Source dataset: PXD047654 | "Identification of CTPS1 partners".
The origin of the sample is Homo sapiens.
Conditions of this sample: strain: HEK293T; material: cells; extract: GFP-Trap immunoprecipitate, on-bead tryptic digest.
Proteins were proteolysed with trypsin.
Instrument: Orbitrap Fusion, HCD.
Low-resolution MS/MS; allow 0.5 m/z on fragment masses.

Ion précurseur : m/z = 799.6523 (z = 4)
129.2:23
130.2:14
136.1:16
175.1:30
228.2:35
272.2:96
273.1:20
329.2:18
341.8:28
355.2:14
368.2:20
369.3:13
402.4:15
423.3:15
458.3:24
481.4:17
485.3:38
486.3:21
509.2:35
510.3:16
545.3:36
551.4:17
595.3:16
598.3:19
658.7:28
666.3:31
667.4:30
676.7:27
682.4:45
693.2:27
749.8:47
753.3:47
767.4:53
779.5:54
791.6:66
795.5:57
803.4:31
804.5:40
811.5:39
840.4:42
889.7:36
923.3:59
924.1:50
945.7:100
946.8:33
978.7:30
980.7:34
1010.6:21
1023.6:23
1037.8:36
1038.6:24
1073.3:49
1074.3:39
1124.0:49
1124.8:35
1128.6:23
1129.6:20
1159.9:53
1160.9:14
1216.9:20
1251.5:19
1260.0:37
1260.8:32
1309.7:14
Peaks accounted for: 136.1 is immonium Y, 175.1 is y1, 228.2 is b2, 329.2 is b3, 341.8 is y6^2, 423.3 is y7^2, 458.3 is y4, 545.3 is y5, 682.4 is y6, 749.8 is y21^3, 795.5 is precursor-H2O^4, 840.4 is b16^2 or y24^3, 945.7 is b18^2, 980.7 is y18^2, 1023.6 is a10, 1037.8 is y19^2, 1073.3 is y20^2, 1124.0 is y21^2, 1260.0 is y24^2
Proposed peptide: LNTTTM[+15.9949]SNATANSSIRPIFGGTVYHSPVSR, 0.99
Monoisotopic mass: 3194.5779 Da
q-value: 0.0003
Protein match: Protein regulator of cytokinesis 1 (PRC1, O43663)
Position in protein: 488-517
Measured neutral mass: 3194.580 Da